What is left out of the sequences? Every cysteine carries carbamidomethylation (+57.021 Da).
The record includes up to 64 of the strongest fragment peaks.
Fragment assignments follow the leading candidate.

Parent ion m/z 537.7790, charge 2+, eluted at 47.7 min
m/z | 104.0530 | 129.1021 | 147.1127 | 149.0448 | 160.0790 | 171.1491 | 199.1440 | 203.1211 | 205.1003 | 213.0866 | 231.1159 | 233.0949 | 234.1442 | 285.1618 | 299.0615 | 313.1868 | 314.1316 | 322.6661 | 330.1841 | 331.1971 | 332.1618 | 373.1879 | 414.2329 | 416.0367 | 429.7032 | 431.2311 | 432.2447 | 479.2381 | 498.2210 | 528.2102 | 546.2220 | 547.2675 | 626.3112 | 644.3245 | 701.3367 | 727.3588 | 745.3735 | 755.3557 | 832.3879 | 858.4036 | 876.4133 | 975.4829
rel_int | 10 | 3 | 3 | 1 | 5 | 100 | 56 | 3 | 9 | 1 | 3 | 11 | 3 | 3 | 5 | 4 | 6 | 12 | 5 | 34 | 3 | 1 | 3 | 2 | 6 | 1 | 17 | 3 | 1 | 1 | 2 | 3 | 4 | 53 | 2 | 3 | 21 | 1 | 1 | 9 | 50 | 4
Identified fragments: 104.05 = immonium M; 129.10 = y1-H2O; 147.11 = y1; 171.15 = a2; 199.14 = b2; 203.12 = VM-CO internal; 205.10 = MT-CO internal; 213.09 = PD internal; 231.12 = VM internal; 233.09 = MT internal; 234.14 = y2; 313.19 = y3-H2O; 314.13 = TPD internal; 322.67 = y6 2+; 330.18 = b3; 331.20 = y3; 332.16 = VMT internal; 373.19 = y7 2+; 414.23 = y4-H2O; 429.70 = y8-H2O 2+; 431.23 = b4; 432.24 = y4; 479.24 = y9-H2O 2+; 498.22 = PDTPS internal; 547.27 = y5; 626.31 = y6-H2O; 644.32 = y6; 727.36 = y7-H2O; 745.37 = y7; 858.40 = y8-H2O; 876.41 = y8; 975.48 = y9
Ranked matches:
* VVMTPDTPSK [near certain]
PTMs: none; Monoisotopic mass: 1073.5427 Da; Mass error: +0.7 ppm; Cleavages seen: 9 of 9; Neutral mass: 1073.543 Da

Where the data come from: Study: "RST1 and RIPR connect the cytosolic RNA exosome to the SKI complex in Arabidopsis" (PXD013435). Biological source: Arabidopsis thaliana. Co-immunoprecipitation proteomics in Arabidopsis flower buds to identify partners of the cytosolic RNA exosome. GFP-tagged RST1, RIPR, RRP41, RRP45B/CER7 and RRP45A were used as baits, compared with control IPs (wild type or free GFP with anti-GFP antibodies, and anti-HA IPs). The sample: strain: Col-0; material: flower buds. Peptides were generated by digestion with trypsin. Note that the instrument was Q Exactive.